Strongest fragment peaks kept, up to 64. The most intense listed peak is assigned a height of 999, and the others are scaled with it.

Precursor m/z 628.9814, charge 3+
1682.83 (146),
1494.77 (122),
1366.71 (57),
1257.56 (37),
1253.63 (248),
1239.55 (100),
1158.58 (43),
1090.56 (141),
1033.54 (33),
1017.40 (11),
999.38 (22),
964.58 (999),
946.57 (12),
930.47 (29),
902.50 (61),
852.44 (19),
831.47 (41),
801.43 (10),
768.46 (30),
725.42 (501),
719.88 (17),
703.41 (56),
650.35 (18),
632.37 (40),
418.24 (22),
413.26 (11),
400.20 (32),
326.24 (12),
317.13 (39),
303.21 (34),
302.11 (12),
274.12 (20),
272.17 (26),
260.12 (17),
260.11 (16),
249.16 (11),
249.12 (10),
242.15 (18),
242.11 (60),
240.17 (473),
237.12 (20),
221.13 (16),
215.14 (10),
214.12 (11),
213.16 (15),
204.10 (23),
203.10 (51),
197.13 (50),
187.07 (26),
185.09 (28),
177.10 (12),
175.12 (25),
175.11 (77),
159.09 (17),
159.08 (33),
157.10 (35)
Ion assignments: y2 +RK (303.21), y3 +D (418.24), y5 +TI (632.37), y6 +A (703.41), y7 +Q (831.47), y8 +A (902.50), y9 +M (1033.54), y10 +G (1090.56), y11 +Y (1253.63), y12 +I (1366.71), y14 +GA (1494.77), y16 +GM (1682.83), b2 +TT (203.10), b3 +G (260.12), b2-H2O (185.09), b3-H2O (242.11), a2 (175.11), int GAI (242.15), int MGA (260.11), int GMGA (317.13)
Proposed sequence: TTGMGAIYGMAQATIDRK, probability 0.99
Mods: none
Molecular formula: C79H133N23O26S2
Precursor error: -0.5 ppm
Taxon: Mus musculus
Neutral mass: 1883.922 Da

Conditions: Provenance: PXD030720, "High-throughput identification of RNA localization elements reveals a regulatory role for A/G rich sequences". Sample from Mus musculus. Recorded for this sample: material: RNA pull-down eluate from differentiated neuronal cell lysate; extract: desthiobiotinylated RNA affinity purification. Protease: trypsin. Which instrument? Q Exactive HF. Multiply charged fragments may be listed at their singly charged m/z, since the data were charge-deconvoluted.